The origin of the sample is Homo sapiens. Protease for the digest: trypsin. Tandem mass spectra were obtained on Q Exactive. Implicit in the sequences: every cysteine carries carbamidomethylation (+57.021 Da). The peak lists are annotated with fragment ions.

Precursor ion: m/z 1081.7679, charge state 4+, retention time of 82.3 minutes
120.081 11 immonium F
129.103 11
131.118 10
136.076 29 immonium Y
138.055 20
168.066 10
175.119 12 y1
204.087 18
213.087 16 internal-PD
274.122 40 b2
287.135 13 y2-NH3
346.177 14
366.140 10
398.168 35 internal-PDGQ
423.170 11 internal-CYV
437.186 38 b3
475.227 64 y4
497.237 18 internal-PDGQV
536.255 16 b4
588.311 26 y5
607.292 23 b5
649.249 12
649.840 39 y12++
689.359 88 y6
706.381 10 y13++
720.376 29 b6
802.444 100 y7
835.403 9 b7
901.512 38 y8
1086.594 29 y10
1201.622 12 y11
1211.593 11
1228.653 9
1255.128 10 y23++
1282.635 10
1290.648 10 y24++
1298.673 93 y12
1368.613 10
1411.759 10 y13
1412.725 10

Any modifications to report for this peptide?
Yes, report oxidation on M12.

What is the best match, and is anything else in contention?
LCYVALDFENEM[Oxidation]ATAASSSSLEKSYELPDGQVITIGNER [99%]